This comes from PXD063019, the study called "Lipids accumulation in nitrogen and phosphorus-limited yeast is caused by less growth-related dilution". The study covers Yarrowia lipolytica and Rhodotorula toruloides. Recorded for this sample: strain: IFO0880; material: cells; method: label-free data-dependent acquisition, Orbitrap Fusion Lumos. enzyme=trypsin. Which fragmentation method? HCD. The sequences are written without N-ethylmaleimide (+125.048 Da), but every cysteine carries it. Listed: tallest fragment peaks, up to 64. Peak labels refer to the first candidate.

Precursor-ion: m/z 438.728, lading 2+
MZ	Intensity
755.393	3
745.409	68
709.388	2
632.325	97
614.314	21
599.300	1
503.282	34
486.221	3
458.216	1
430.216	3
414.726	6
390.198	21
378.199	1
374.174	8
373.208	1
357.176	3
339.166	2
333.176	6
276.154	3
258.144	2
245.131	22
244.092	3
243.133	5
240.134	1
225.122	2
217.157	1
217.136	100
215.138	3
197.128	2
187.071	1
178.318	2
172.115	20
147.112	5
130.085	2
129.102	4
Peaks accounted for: 217.136 a2, 632.325 y6, 745.409 y7, 503.282 y5, 245.131 b2, 390.198 y4, 614.314 y6-H2O, 374.174 b3, 333.176 y3, 147.112 y1, 243.133 int(LE), 129.102 y1-H2O, 276.154 y2, 244.092 int(GGE), 215.138 int(LE-CO), 357.176 int(ELGG), 430.216 p-NH3^2, 130.085 y1-NH3, 258.144 y2-H2O, 225.122 int(LE-H2O), 187.071 int(GE), 373.208 y7^2
Candidates:
  MLELGGEK (firm)
Theoretical neutral mass: 875.4423 Da | Intensity explained: 90% | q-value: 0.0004 | Neutral mass: 875.441 Da